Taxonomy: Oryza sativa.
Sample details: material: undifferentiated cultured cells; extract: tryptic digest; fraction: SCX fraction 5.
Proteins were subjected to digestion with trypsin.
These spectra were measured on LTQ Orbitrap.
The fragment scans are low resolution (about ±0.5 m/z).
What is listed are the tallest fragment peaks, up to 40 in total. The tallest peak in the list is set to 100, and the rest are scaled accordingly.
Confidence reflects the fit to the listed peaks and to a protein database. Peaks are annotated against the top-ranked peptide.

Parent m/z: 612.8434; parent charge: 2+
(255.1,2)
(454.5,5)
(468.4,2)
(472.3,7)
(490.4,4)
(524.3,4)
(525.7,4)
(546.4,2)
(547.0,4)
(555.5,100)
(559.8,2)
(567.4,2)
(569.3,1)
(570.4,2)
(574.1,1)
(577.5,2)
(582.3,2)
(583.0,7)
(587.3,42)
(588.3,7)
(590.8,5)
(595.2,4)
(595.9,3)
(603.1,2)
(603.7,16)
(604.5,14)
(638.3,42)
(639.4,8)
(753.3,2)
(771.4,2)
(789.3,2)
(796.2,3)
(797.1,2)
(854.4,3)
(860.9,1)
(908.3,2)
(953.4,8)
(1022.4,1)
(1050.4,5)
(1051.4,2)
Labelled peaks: 638.3 y6, 854.4 y8, 953.4 y9, 555.5 y10^2, 472.3 b4, 587.3 b5, 771.4 b7, 1050.4 b10, 525.7 b10^2, 603.7 p-H2O^2, 588.3 b5 M+1, 639.4 y6 M+1, 1051.4 b10 M+1
Top candidate: DRVTDALHAAR [99%]
Molecular formula: C50H85N19O17 | Calculated mass: 1223.6371 Da | Precursor mass error: +28.7 ppm | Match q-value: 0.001 | From protein: Chaperonin (Os05g0540300, A0A0P0WQG6) | Position in protein: 431-441 | Species: Oryza sativa | Precursor neutral mass: 1223.672 Da